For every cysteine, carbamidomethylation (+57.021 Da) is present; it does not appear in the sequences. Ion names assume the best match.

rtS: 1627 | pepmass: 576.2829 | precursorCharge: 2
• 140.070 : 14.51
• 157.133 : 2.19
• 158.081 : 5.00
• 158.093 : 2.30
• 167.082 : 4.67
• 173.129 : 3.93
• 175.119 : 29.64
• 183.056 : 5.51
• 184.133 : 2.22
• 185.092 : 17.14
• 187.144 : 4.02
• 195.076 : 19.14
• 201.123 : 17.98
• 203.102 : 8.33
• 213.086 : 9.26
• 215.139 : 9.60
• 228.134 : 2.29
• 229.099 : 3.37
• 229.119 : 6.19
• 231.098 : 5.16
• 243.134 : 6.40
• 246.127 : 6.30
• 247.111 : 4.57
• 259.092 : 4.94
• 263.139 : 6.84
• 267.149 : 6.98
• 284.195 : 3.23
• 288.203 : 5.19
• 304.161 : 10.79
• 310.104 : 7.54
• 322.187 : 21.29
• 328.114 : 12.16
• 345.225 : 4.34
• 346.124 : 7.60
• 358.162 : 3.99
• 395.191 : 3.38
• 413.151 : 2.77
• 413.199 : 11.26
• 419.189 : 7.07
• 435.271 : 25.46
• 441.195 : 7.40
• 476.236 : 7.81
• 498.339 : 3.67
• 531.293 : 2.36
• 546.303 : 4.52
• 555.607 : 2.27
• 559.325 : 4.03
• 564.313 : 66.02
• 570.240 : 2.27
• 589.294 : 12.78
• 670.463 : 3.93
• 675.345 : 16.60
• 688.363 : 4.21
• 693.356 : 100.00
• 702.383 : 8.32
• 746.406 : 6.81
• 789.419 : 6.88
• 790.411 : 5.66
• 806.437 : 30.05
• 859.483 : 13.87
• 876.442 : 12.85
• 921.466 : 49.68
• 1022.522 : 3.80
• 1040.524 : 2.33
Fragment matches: 158.093 y1-NH3, 175.119 y1, 201.123 int DL-CO, 203.102 a2, 213.086 b2-H2O, 215.139 int LQ(+0.98)-CO, 229.119 int DL, 231.098 b2, 243.134 int LQ(+0.98), 259.092 int Q(+0.98)E, 322.187 y2, 328.114 b3-H2O, 346.124 b3, 358.162 int DLQ(+0.98), 435.271 y3, 441.195 b4-H2O, 546.303 y4-H2O, 564.313 y4, 570.240 b5-H2O, 675.345 y5-H2O, 693.356 y5, 789.419 y6-NH3, 806.437 y6, 921.466 y7, 1022.522 y8
First choice: ETDLQ(+0.98)ELFR
Confidence: 99%
PTMs: deamidation on Q5
Chemical formula: C50H78N12O19
Calculated mass: 1150.5506 Da
Share of listed intensity explained: 64%
Source protein: Eukaryotic translation initiation factor 3 subunit G (EIF3G, O75821)
Position in protein: 252-260
Taxon: Homo sapiens
Neutral mass: 1150.551 Da
Stretches of unproven order: none

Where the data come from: The origin of the sample is Homo sapiens. Experimental condition: run type: fraction series; strain: Jurkat; material: cell lysate; extract: ubiquitinated peptides (COFRADIC enrichment); method: Q Exactive. Protease for the digest: trypsin. Fragmentation = HCD.